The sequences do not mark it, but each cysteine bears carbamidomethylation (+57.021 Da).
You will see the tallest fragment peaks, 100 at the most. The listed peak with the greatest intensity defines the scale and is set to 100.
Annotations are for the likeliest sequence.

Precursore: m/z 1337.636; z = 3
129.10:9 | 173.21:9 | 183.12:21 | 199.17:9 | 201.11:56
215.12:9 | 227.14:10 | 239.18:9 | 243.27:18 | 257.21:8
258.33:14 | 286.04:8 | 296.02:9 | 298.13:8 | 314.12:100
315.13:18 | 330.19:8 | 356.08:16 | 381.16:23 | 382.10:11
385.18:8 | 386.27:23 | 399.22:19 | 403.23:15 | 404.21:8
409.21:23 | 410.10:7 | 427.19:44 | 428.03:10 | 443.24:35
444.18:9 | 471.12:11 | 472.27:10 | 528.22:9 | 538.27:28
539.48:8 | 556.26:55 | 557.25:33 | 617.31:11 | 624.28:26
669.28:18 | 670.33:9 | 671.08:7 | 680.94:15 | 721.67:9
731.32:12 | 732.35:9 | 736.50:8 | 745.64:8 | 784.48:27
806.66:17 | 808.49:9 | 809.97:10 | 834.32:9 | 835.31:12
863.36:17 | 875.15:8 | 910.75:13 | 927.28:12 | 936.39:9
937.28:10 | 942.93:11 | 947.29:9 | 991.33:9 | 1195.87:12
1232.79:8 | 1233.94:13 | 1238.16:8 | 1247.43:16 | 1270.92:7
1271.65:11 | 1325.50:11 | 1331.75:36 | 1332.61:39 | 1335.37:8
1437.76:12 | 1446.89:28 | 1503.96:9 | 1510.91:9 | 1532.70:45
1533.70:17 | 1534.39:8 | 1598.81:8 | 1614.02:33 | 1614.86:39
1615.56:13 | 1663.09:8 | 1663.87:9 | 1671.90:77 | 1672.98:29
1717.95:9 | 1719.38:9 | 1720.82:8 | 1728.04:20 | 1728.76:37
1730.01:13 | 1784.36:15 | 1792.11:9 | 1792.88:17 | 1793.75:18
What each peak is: 314.12 = b3; 201.11 = b2; 556.26 = b5; 1532.70 = y26(2+); 427.19 = b4; 1614.02 = y27(2+); 538.27 = b5-H2O; 784.48 = b7; 624.28 = y10(2+); 409.21 = b4-H2O; 183.12 = b2-H2O; 1728.04 = y29(2+); 399.22 = a4; 669.28 = b6; 680.94 = y11(2+); 403.23 = y3; 731.32 = y6; 1325.50 = b23(2+); 617.31 = y5; 428.03 = b4 13C; 1503.96 = y25(2+); 991.33 = y8; 670.33 = b6 13C; 947.29 = b8; 528.22 = a5; 129.10 = y1-H2O; 385.18 = y3-H2O; 286.04 = a3; 410.10 = b4-H2O 13C; 1270.92 = y32(3+)
Possible sequences:
1) EALIEIDYGDLCEDLKDAQAEEEIKQEMNTLQQK isolated at M+1, 0.60
2) EALIEIDYGDLCEDLKDAQ[Deamidated]AEEEIKQEMNTLQQK, 0.15

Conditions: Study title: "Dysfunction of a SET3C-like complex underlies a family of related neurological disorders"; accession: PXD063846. The sample derives from Mus musculus. Immunoprecipitation of tagged baits from transfected human 293 cells; in-gel or FASP trypsin digestion; nanoLC on 50 cm EASY-Spray C18 column, 190 min gradient; Orbitrap Fusion Lumos DDA or Orbitrap Exploris 480 DIA; MaxQuant. enzyme=trypsin. Fragmentation: HCD. Fragments were measured at unit resolution, so match them within 0.5 m/z.